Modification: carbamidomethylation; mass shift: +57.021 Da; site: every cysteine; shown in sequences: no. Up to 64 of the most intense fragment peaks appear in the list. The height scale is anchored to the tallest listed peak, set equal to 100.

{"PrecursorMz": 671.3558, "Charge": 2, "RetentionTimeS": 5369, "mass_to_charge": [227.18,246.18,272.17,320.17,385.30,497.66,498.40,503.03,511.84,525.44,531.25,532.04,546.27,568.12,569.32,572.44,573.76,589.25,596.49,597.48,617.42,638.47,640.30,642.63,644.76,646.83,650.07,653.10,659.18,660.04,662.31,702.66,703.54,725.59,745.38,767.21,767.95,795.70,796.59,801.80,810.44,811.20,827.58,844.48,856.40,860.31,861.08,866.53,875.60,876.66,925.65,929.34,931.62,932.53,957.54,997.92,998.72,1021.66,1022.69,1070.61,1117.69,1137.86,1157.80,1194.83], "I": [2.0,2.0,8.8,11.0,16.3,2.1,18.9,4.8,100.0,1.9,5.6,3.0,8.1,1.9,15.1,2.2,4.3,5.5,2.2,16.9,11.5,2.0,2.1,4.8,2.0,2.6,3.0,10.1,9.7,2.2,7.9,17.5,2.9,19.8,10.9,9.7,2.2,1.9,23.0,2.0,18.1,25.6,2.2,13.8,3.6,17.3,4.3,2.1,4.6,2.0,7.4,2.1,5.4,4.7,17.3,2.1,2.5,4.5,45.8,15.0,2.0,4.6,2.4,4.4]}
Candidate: FGDPEAQVLLSR[Label:13C(6)15N(4)]
Est. probability: 0.99
Modifications: a heavy SILAC label on R12 | Chemical formula: C53[13C]6H94N12[15N]4O19 | Precursor error: +0.5 ppm | Share of listed intensity explained: 62% | Bond coverage: 11 of 11 | Protein match: Phosphoribosylamine--glycine ligase (purD, P65895) | Neutral mass: 1340.697 Da | Residues the ladder does not order: none
Assignments: {"272.17": "y2", "320.17": "b3", "385.30": "y3", "498.40": "y4", "511.84": "y9 2+", "546.27": "b5", "569.32": "y10 2+", "597.48": "y5", "617.42": "b6", "725.59": "y6", "745.38": "b7", "796.59": "y7", "844.48": "b8", "925.65": "y8", "957.54": "b9", "1022.69": "y9", "1070.61": "b10", "1157.80": "b11", "1194.83": "y11"}

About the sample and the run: Sample source (organism): Staphylococcus aureus subsp. aureus str. Newman. Protease: trypsin. The experiment used CID for fragmentation. Fragment masses are of low resolution, good to about 0.5 m/z.